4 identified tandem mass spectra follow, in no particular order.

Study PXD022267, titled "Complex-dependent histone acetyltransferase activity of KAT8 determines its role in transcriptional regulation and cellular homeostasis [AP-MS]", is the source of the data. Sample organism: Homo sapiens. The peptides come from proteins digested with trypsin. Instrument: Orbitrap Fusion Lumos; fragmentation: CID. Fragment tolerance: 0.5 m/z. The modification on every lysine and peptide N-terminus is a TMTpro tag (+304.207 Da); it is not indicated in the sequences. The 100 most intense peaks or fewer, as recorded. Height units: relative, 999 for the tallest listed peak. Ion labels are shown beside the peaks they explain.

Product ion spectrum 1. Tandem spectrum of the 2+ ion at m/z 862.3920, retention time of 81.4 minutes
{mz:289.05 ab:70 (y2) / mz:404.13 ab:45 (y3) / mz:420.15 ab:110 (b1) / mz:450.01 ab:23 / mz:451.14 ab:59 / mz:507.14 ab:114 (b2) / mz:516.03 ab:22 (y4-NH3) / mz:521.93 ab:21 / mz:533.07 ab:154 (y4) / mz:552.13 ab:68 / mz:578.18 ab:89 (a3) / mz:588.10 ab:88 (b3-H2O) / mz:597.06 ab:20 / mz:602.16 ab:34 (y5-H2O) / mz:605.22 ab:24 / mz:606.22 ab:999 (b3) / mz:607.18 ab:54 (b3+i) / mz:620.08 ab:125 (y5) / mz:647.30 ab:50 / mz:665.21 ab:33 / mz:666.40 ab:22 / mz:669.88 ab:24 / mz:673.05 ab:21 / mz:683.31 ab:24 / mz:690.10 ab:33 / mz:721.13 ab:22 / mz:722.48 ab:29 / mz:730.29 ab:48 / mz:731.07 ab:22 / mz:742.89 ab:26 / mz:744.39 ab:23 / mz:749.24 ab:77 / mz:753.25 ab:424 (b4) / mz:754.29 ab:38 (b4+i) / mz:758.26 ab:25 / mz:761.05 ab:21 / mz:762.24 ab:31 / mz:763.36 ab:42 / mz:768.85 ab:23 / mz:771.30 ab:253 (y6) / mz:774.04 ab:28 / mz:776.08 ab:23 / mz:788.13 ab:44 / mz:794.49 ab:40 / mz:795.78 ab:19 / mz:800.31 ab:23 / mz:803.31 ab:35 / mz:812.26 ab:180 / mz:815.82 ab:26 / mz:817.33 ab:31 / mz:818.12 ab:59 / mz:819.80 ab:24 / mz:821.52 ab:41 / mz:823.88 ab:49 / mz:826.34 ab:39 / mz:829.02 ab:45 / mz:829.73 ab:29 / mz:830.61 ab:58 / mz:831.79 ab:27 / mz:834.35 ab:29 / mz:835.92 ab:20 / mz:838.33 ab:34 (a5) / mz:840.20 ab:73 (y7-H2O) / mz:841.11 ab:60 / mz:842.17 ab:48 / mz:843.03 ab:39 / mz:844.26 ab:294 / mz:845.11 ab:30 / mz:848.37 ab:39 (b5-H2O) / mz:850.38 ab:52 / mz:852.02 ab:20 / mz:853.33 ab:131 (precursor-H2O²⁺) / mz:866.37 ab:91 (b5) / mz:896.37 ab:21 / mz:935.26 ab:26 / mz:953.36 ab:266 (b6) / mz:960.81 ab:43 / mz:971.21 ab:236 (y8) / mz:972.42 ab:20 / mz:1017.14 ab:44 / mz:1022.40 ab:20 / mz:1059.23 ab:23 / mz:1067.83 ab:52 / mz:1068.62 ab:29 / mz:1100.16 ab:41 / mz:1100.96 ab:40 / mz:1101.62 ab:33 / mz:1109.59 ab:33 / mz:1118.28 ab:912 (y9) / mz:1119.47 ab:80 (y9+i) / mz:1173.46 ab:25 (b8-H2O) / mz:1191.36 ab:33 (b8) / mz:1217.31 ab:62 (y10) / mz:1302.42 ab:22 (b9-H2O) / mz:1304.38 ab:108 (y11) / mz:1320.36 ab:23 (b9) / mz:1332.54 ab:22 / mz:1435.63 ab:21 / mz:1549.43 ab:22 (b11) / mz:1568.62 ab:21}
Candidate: DSVFLSC[Trioxidation]SEDNR
Conf.: 90%

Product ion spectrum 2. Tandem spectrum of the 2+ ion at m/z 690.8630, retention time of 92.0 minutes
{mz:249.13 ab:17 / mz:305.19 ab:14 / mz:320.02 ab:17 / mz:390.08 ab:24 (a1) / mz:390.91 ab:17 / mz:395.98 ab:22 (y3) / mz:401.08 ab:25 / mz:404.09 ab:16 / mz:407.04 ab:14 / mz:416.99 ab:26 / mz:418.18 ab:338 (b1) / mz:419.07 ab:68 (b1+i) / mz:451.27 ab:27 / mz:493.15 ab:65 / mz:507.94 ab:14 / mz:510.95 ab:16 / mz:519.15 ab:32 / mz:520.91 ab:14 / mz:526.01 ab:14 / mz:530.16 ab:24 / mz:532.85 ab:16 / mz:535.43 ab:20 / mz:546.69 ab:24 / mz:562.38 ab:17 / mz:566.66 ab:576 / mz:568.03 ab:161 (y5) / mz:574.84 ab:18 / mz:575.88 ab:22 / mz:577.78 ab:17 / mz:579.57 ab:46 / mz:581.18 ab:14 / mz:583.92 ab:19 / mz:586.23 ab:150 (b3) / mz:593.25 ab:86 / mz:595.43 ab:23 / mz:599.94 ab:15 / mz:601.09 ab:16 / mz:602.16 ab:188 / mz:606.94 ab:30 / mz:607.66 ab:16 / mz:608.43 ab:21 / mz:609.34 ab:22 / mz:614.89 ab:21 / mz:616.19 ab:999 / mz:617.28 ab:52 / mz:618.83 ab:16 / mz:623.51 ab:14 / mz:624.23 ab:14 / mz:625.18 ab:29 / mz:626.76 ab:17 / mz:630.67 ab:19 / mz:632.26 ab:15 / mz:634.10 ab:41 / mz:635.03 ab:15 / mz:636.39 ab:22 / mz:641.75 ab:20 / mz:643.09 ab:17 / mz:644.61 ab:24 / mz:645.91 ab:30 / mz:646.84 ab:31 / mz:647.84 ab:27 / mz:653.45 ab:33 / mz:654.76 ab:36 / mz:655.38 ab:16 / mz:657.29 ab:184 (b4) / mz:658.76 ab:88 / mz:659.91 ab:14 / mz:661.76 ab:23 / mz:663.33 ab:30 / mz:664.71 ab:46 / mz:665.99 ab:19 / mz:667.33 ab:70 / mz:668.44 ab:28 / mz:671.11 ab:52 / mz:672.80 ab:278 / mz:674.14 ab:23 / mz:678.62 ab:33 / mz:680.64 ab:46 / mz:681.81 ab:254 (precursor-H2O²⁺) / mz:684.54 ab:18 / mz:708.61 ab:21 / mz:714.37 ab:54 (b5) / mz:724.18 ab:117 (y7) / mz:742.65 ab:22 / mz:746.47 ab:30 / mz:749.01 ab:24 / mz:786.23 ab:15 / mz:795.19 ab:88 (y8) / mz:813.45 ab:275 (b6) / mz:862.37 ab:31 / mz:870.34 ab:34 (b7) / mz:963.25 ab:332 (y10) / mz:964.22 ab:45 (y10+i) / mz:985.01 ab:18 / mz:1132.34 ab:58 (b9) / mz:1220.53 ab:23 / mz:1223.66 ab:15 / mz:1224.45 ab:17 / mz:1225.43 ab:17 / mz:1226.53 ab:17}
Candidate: LPAAGVGDM[Oxidation]VM
Conf.: 99%

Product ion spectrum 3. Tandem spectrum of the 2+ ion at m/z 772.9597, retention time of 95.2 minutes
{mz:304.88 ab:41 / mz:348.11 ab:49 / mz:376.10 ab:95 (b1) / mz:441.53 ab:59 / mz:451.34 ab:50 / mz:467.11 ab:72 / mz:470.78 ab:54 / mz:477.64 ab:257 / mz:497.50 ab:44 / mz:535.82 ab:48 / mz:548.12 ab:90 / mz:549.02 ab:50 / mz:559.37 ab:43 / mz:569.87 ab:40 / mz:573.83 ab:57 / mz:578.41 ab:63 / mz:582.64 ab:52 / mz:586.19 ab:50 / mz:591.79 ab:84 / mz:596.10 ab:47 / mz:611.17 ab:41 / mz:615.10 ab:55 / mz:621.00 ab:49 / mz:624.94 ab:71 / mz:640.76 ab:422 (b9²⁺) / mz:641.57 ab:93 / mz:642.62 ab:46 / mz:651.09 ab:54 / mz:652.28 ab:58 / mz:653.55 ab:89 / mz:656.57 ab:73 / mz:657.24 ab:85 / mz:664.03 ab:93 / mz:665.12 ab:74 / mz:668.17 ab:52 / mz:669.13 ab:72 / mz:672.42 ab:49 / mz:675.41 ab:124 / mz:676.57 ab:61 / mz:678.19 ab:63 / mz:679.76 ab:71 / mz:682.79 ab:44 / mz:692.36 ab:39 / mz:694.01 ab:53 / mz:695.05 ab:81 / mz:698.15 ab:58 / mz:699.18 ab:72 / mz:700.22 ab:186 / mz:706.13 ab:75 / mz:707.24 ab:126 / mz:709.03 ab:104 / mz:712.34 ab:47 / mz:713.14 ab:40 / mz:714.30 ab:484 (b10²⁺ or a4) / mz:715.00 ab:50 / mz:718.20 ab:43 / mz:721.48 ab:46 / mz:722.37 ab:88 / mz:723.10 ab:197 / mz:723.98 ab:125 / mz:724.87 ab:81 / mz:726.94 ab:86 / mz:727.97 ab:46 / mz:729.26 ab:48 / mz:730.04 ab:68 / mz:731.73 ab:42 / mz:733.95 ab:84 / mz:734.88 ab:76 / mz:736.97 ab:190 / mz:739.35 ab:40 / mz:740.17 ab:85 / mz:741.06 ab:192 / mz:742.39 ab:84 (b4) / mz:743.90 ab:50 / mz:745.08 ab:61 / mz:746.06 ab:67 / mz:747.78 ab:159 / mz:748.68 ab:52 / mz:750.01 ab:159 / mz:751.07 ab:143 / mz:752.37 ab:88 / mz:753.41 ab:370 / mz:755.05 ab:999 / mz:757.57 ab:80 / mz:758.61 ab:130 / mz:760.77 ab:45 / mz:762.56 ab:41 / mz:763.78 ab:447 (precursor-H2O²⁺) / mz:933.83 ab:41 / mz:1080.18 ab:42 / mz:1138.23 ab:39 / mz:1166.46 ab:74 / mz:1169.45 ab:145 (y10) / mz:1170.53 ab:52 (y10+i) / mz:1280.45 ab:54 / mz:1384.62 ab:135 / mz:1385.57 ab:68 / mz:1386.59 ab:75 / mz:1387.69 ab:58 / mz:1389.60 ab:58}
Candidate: APIRPDIVNFV
Conf.: 98%

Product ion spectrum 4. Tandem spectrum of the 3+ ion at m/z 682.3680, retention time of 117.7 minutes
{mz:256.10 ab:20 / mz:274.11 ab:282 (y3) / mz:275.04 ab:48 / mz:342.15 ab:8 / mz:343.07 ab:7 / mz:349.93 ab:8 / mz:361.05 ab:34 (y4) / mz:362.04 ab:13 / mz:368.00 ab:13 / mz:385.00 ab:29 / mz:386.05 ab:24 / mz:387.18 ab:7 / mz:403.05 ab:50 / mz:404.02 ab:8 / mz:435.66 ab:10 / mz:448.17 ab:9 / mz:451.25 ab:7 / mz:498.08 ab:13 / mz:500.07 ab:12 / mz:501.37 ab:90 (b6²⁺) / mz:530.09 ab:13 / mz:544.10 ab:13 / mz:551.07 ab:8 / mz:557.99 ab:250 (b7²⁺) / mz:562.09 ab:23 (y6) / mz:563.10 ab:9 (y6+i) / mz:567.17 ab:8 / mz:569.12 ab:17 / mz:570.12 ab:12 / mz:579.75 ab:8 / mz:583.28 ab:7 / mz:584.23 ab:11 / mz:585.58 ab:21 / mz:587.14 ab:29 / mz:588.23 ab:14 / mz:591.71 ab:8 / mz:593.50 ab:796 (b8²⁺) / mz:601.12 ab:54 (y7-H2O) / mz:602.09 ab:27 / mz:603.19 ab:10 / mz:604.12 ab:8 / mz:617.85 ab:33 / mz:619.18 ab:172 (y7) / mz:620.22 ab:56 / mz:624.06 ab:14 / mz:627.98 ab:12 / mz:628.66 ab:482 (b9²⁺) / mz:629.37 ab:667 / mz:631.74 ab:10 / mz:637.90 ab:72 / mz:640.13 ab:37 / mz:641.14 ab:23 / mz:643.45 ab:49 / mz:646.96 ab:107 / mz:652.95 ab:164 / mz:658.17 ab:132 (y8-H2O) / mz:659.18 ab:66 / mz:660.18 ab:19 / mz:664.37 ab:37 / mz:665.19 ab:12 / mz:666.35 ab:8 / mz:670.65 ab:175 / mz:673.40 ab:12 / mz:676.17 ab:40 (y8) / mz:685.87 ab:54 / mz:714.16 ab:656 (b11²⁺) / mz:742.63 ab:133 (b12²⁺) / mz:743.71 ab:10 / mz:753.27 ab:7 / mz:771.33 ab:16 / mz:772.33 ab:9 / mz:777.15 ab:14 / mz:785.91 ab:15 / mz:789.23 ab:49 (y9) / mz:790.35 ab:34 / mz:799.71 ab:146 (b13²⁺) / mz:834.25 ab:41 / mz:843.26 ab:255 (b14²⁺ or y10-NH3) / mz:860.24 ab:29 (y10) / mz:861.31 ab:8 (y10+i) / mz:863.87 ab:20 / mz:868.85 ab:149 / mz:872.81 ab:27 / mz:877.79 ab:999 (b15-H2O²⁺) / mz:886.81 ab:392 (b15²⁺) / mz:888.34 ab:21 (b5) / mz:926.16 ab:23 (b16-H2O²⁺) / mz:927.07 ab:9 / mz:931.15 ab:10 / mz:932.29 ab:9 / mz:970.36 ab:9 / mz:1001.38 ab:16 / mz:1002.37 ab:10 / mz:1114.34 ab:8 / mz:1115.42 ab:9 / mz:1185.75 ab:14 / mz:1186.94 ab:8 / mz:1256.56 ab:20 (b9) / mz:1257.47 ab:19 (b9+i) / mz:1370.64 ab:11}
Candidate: YVASYLLAALGGNSSPSA
Conf.: 90%